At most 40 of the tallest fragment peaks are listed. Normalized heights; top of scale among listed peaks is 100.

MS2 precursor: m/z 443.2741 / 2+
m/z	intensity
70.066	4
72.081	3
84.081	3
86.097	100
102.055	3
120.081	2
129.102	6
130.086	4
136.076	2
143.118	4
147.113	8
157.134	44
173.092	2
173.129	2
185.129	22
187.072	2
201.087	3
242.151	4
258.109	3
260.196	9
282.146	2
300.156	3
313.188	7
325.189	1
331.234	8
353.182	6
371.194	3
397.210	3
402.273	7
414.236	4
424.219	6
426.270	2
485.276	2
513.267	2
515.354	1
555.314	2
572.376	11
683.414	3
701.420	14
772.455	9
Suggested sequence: LAEGLAALK
Confidence: confident, 99%
Modifications: none; Intensity explained: 88%; Bonds covered: 8 of 8; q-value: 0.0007; Protein: Glyoxylate reductase/hydroxypyruvate reductase (DPMN_168423, A0A9D4F1R7); Location: 121-129; Precursor neutral mass: 884.534 Da; Order not shown by the fragments: none
Annotation:
70.066	4	n/a
72.081	3	n/a
84.081	3	imm. K-NH3
86.097	100	imm. L/I
102.055	3	imm. E
120.081	2	n/a
129.102	6	y1-H2O
130.086	4	y1-NH3
136.076	2	n/a
143.118	4	n/a
147.113	8	y1
157.134	44	a2
173.092	2	internal AE-CO
173.129	2	n/a
185.129	22	b2
187.072	2	internal EG
201.087	3	internal AE
242.151	4	internal GLA
258.109	3	internal AEG
260.196	9	y2
282.146	2	internal EGL-H2O
300.156	3	internal EGL
313.188	7	internal GLAA
325.189	1	n/a
331.234	8	y3
353.182	6	b4-H2O
371.194	3	b4
397.210	3	n/a
402.273	7	y4
414.236	4	n/a
424.219	6	n/a
426.270	2	n/a
485.276	2	n/a
513.267	2	n/a
515.354	1	y5
555.314	2	b6
572.376	11	y6
683.414	3	y7-H2O
701.420	14	y7
772.455	9	y8

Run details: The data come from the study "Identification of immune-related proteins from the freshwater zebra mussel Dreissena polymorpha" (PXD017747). The sample material stems from Dreissena polymorpha. Digest: trypsin. Instrument = Q Exactive HF.